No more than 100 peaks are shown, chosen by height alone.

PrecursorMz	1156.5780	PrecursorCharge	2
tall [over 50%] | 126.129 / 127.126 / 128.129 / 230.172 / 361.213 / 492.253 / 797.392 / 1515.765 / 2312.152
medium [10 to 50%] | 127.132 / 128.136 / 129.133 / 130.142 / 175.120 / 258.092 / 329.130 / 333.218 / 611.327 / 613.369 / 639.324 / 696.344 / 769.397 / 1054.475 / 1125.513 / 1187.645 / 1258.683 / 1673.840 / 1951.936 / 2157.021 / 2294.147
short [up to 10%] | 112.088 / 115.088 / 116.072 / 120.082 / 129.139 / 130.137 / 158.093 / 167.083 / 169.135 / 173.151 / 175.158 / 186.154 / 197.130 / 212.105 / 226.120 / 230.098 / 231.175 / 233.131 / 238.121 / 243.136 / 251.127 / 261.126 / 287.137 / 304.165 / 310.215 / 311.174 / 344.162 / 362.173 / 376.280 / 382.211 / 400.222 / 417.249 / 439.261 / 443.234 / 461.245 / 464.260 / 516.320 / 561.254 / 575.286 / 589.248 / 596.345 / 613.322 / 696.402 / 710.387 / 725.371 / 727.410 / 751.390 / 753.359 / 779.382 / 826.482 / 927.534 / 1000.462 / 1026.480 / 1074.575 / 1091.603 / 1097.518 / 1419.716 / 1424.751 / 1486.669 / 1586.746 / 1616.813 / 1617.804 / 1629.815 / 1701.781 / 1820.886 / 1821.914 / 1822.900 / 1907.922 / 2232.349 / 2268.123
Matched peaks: 175.120 = y1 +R, 304.165 = y2 +E, 417.249 = y3 +L, 516.320 = y4 +V, 613.369 = y5 +P, 727.410 = y6 +N, 826.482 = y7 +V, 927.534 = y8 +T, 1187.645 = y10 +PY, 1258.683 = y11 +A, 1515.765 = y13 +PC[Carbamidomethyl], 1616.813 = y14 +T, 1673.840 = y15 +G, 1820.886 = y16 +F, 1951.936 = y17 +M, 361.213 = b1 +[TMT6plex]-M, 492.253 = b2 +M, 639.324 = b3 +F, 696.344 = b4 +G, 797.392 = b5 +T, 1054.475 = b7 +PC[Carbamidomethyl], 1125.513 = b8 +A, 1486.669 = b11 +PYT, 158.093 = y1-NH3, 287.137 = y2-NH3, 400.222 = y3-NH3, 596.345 = y5-NH3, 710.387 = y6-NH3, 779.382 = b5-H2O, 333.218 = a1, 464.260 = a2, 611.327 = a3, 769.397 = a5, 1026.480 = a7, 1097.518 = a8, 2312.152 = precursor, 169.135 = int. PV-CO, 197.130 = int. PV, 212.105 = int. NP, 230.098 = int. PC[Carbamidomethyl]-CO, 233.131 = int. PY-CO, 243.136 = int. LE, 258.092 = int. PC[Carbamidomethyl], 261.126 = int. PY, 310.215 = int. PVL, 311.174 = int. VNP, 329.130 = int. PC[Carbamidomethyl]A, 344.162 = int. PYT-H2O, 362.173 = int. PYT, 575.286 = int. PYTVN, 589.248 = int. PC[Carbamidomethyl]APY, 112.088 = immonium R-NH3, 120.082 = immonium F, 230.172 = intact tag, 126.129 = tag reporter, 127.126 = tag reporter, 127.132 = tag reporter, 128.129 = tag reporter, 128.136 = tag reporter, 129.133 = tag reporter, 129.139 = tag reporter, 130.137 = tag reporter, 130.142 = tag reporter, 231.175 = intact tag 13C, 1617.804 = y14 13C
ID: [TMT6plex]-MMFGTPC[Carbamidomethyl]APYTVNPVLER
ID confidence: confident, 99%
Alternative assignments: none
PTMs: a TMT 6/10/11-plex tag on the N-terminus and carbamidomethylation on C7; Formula: C100[13C]4H163N24[15N]O28S3; Calculated monoisotopic mass: 2311.1366 Da; Share of listed intensity explained: 89%; Backbone bonds with an ion: 15 of 17; Taxon: Cupriavidus necator; Stretches of unproven order: P6-C7, P9-Y10

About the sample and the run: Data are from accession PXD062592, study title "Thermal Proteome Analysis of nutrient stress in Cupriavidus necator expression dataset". The biological material was derived from Cupriavidus necator H16. Conditions of this sample: strain: H16; material: cells. Peptides were generated by digestion with trypsin. Acquisition was done on Q Exactive. Fragment m/z values are singly charged equivalents where a charge could be assigned, and as recorded otherwise.